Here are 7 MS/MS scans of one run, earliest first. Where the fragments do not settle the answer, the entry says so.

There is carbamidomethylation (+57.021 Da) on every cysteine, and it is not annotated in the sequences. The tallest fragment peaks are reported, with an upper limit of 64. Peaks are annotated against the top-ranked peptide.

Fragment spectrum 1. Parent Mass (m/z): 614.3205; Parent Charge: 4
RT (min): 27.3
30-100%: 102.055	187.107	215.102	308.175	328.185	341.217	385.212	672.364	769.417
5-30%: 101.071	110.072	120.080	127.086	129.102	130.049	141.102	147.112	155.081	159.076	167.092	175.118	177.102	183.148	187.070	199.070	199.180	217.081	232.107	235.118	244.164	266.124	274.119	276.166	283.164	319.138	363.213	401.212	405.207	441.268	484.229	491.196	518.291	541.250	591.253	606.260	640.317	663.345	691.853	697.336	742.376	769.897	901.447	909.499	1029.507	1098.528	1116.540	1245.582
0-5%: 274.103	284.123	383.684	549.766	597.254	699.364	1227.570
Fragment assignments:
175.118,y1
276.166,y2
405.207,y3
518.291,y4
308.175,y5(2+)
672.364,y6
769.417,y7
385.212,y7(2+)
215.102,b2
328.185,b3
441.268,b4
769.897,b15-18(2+)
187.107,a2
127.086,internal PG-28
155.081,internal PG
159.076,internal EG-28
187.070,internal EG
199.070,internal SE-18
217.081,internal SE
235.118,internal PH
274.103,internal EGS
284.123,internal PEG
363.213,internal PHK
101.071,Q immonium
102.055,E immonium
110.072,H immonium
Candidates, best first:
1. DVLLPHKPAPEGSQSEPGPLETR - 90%
Modifications: none
Molecular formula: C107H172N30O36
Species: Equus caballus
Order not shown by the fragments: D1-V2, P5-E16

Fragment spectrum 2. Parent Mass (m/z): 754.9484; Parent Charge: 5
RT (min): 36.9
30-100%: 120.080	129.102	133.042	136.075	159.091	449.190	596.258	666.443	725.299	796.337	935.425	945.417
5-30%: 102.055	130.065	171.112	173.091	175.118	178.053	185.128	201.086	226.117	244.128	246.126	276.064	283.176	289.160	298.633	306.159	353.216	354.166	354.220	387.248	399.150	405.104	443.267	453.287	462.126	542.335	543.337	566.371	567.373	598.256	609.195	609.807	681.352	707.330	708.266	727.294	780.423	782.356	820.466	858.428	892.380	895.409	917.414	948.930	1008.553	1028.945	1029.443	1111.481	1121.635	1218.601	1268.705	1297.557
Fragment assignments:
175.118,y1
289.160,y2
449.190,y3
596.258,y4
298.633,y4(2+)
725.299,y5
796.337,y6
895.409,y7
1111.481,y9
1297.557,y10
892.380,y14(2+)
948.930,y15(2+)
1028.945,y16(2+)
276.064,b2
405.104,b3
462.126,b4
609.195,b5
708.266,b6
935.425,b8
917.414,b8-18
133.042,a1
171.112,internal VA
173.091,internal AE-28
201.086,internal AE
244.128,internal DK
283.176,internal PGK
102.055,E immonium
120.080,F immonium
159.091,W immonium
1029.443,y16(2+) 13C
Candidates, best first:
1. CDEGFVKVPGKPDSVVCLENDKWSEVAEFCNR - 99%
Modifications: only the fixed ones
Molecular formula: C162H248N44O54S3
Order not shown by the fragments: C1-D2, K7-V8, P9-V16, E19-K22, S24-E25

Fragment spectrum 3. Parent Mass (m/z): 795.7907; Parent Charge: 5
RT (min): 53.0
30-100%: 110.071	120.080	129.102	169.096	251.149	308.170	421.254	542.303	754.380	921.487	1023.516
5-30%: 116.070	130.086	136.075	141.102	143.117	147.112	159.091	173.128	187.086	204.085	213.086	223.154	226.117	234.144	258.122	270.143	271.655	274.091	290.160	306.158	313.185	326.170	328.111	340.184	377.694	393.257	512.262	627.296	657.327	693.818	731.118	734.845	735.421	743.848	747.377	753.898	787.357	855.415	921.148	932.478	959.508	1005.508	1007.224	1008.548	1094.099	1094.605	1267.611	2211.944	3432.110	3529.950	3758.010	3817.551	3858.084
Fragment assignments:
542.303,y6
271.655,y6(2+)
657.327,y7
754.380,y8
377.694,y8(2+)
1023.516,y11
512.262,y11(2+)
258.122,b2
1005.508,y11-18
270.143,internal PAT
326.170,internal PVE
340.184,internal PEL
627.296,internal PELSAE
159.091,W immonium
Candidates, best first:
1. AWSWSGDSAPVELLLSDETLPAPELSAEPATPDPAAGAR - 60%
2. none of these - 40%

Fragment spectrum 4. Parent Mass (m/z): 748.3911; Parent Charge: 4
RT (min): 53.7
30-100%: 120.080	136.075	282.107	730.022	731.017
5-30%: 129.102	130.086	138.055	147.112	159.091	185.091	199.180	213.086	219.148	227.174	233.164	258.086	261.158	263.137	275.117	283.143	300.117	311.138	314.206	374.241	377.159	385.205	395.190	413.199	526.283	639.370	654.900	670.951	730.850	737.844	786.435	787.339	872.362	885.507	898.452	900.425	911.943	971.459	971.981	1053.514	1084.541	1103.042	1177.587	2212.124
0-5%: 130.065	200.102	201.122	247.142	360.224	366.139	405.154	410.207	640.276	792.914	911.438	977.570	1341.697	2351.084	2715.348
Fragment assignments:
147.112,y1
640.276,y5
787.339,y6
900.425,y7
971.459,y8
1084.541,y9
898.452,y15(2+)
971.981,y16(2+)
1053.514,y17(2+)
1103.042,y18(2+)
213.086,b2
300.117,b3
413.199,b4
526.283,b5
639.370,b6
786.435,b7
885.507,b8
129.102,y1-18
130.086,y1-17
282.107,b3-18
395.190,b4-18
185.091,a2
385.205,a4
199.180,internal II-28
201.122,internal SI
219.148,internal FV-28
227.174,internal II
233.164,internal LF-28
247.142,internal FV
261.158,internal LF
263.137,internal VY
283.143,internal YF-28
311.138,internal YF
314.206,internal SII
360.224,internal LFV
374.241,internal ILF
410.207,internal FVY
120.080,F immonium
136.075,Y immonium
Candidates, best first:
1. DPSIILFVYFPDDKQKIALFFCADK - 99%
Modifications: only the fixed ones
Molecular formula: C143H212N30O38S
Species: Equus caballus
Order not shown by the fragments: D1-P2, P11-K16, F21-D24

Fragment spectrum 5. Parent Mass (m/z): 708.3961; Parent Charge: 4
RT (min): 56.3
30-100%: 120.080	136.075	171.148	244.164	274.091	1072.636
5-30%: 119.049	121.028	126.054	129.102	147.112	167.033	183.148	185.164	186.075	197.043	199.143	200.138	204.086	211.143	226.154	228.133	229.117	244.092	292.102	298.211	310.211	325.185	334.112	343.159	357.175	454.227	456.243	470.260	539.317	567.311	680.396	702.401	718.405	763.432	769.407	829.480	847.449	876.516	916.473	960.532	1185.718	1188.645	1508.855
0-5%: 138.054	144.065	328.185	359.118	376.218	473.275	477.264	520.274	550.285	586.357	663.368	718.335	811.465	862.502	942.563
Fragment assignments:
147.112,y1
244.164,y2
763.432,y6
862.502,y7
1072.636,y9
1185.718,y10
876.516,y15(2+)
199.143,b2
298.211,b3
769.407,b7
916.473,b8
129.102,y1-18
226.154,y2-18
470.260,y4-17
171.148,a2
183.148,internal PL-28
200.138,internal LN-28
211.143,internal PL
228.133,internal LN
229.117,internal LD
244.092,internal EN
310.211,internal PLV
325.185,internal PLN
328.185,internal VLD
357.175,internal LNE
359.118,internal DEN
454.227,internal PLNE
473.275,internal PLVY
520.274,internal YIKD
567.311,internal PLNEL
586.357,internal PLVYI
680.396,internal PLNELI
120.080,F immonium
136.075,Y immonium
Candidates, best first:
1. VVVLDENFYPLNELIPLVYIKDPK - 90%
Modifications: none
Molecular formula: C136H212N28O37
Species: Equus caballus
Order not shown by the fragments: L4-N7, P10-L14, P16-L17, Y19-D22

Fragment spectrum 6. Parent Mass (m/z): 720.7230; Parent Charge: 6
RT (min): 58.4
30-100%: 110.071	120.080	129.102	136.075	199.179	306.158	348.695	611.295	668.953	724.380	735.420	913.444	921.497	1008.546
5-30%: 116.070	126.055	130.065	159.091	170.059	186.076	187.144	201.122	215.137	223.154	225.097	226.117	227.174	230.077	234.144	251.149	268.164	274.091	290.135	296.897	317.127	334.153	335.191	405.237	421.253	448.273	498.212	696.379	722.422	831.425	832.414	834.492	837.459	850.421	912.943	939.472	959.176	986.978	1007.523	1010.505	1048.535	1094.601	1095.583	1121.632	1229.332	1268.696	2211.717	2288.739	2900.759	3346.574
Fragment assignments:
234.144,y2
335.191,y3
448.273,y4
735.420,y7
834.492,y8
1008.546,y10
1121.632,y11
1268.696,y12
227.174,b2
611.295,b5
724.380,b6
837.459,b7
129.102,y1-18
1007.523,b9-18
199.179,a2
696.379,a6
187.144,internal TL-28
201.122,internal LS
215.137,internal TL
223.154,internal HL-28
225.097,internal SH
230.077,internal ND
251.149,internal HL
268.164,internal PAV
421.253,internal LAVH
498.212,internal LSHC
110.071,H immonium
120.080,F immonium
Candidates, best first:
1. LLSHCLLSTLAVHLPNDFTPAVHASLDKFLSSVSTVLTSK - 90%
Modifications: only the fixed ones
Molecular formula: C195H316N50O58S
Order not shown by the fragments: S3-C5, S8-K28, S34-V36, S39-K40

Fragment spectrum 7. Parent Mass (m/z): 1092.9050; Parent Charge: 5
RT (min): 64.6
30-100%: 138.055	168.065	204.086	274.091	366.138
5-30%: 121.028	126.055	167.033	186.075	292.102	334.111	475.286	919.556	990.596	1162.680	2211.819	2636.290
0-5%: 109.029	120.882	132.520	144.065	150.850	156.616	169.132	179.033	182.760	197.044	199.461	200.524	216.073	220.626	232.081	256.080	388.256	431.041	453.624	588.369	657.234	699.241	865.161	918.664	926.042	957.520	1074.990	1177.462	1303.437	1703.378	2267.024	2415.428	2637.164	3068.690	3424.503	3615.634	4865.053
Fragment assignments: no ion series assigned
Candidates, best first: no confident match

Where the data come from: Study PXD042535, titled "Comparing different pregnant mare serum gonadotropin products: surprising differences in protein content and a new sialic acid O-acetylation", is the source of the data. This one is from Equus caballus. The study compares the protein composition and the site-specific N-glycosylation of four commercial pregnant mare serum gonadotropin (equine chorionic gonadotropin) products by proteomics. Each product is one run, analysed for protein identification and glycopeptides. Enzyme used for proteolysis: trypsin. MS instrument: Q Exactive.